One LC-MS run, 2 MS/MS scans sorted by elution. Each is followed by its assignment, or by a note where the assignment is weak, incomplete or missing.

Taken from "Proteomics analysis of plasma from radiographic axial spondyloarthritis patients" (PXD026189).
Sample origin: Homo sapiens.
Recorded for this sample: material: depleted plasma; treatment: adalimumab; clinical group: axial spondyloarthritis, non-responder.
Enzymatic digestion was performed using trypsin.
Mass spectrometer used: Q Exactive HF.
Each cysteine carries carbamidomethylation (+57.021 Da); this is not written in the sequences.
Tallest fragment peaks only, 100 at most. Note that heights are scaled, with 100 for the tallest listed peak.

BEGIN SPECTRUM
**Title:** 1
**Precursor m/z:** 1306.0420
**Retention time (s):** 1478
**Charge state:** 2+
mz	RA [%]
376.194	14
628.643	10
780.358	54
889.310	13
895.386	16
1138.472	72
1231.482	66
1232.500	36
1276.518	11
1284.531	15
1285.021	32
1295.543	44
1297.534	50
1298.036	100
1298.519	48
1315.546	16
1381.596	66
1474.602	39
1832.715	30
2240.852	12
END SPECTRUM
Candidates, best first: none found

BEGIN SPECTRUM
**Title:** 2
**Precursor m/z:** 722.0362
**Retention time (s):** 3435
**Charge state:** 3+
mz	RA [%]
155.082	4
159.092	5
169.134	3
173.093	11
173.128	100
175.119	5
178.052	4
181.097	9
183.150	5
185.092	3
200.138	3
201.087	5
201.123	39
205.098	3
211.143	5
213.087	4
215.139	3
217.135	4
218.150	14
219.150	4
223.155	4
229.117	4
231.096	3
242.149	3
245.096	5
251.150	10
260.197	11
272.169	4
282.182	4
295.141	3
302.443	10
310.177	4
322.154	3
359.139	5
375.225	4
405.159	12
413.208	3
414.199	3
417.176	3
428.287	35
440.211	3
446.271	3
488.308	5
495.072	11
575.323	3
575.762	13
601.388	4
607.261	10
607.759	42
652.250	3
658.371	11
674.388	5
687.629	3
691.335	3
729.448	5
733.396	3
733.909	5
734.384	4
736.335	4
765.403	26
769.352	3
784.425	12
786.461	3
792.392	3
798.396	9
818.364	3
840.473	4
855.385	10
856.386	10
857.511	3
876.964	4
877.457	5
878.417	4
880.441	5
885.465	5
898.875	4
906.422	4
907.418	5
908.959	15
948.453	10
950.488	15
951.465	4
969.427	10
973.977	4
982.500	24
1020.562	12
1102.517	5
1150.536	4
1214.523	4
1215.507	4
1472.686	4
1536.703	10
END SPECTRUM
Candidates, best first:
- TVFGTEPDM(ox)IRDGSTIPIAK (confidence 90%)
Peaks accounted for: 218.150 [y2+], 428.287 [y4+], 729.448 [y7+], 765.403 [y14++], 880.441 [y16++], 908.959 [y17++], 982.500 [y18++], 201.123 [b2+], 973.977 [b18++], 200.138 [y2-H2O+], 876.964 [y17-CH4SO++], 950.488 [y18-CH4SO++], 173.128 [a2+], 282.182 [PIA internal]